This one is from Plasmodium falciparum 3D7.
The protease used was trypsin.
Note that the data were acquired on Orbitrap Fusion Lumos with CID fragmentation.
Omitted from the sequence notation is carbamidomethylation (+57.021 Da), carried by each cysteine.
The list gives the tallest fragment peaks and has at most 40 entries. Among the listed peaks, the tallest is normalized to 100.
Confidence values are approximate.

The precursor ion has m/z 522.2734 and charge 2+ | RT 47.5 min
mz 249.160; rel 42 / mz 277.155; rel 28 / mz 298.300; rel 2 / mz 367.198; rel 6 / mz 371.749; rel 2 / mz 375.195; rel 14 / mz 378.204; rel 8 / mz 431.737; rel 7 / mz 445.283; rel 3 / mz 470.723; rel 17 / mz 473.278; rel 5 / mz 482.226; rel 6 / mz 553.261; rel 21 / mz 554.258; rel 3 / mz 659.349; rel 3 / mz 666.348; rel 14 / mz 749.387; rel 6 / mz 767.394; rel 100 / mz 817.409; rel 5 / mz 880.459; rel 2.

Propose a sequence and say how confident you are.
YLTLADGYK
Reliability: firm, 99%

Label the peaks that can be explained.
mz,ion
249.160,a(2)
277.155,b(2)
367.198,y(3)
375.195,y(7)-H2O 2+
378.204,b(3)
431.737,y(8)-H2O 2+
473.278,b(4)-H2O
482.226,y(4)
553.261,y(5)
666.348,y(6)
749.387,y(7)-H2O
767.394,y(7)

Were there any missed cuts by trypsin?
None were missed.

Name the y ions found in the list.
y3, y4, y5, y6 and y7.

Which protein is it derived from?
Rhoptry-associated protein 1 (PF3D7_1410400, Q8ILZ1), residues 438 to 446.